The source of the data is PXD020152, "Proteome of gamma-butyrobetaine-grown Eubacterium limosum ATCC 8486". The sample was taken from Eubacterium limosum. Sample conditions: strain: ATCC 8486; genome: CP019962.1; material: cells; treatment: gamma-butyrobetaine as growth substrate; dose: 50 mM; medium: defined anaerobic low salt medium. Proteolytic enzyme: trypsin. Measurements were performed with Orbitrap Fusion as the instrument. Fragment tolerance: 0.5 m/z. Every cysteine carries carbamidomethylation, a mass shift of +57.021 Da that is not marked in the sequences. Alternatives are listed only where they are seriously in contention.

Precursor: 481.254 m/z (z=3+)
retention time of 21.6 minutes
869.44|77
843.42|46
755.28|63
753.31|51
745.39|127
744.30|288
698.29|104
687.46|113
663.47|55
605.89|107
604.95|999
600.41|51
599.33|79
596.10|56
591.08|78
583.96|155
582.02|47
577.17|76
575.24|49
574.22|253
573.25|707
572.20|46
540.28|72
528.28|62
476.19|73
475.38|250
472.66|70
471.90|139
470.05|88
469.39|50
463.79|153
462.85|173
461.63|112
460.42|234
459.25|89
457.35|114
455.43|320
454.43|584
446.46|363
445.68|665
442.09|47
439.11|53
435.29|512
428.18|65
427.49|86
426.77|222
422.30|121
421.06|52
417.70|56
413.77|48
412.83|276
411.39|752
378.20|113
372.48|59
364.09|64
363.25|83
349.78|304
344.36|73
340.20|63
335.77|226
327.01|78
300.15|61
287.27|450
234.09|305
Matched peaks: y2+ at 234.09, y3+ at 363.25, y5+ at 573.25, y5++ at 287.27, y6+ at 687.46, y6++ at 344.36, y7+ at 744.30, y8+ at 843.42, y8++ at 422.30, y11++ at 583.96, b4+ at 528.28, b5+ at 599.33, b6+ at 698.29, b6++ at 349.78, b7+ at 755.28, b7++ at 378.20, b8+ at 869.44, b8++ at 435.29, b10++ at 540.28, b11++ at 604.95, y4-NH3+ at 459.25, y5+ isotope at 574.22, y7+ isotope at 745.39
Call: FKHDAVGNPIESK (0.99)
Mods: none | Intensity explained: 46% | Bonds covered: 8 of 12 | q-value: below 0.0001 | Precursor neutral mass: 1440.740 Da | Stretches of unproven order: F1-K2, H3-D4, P9-I10, S12-K13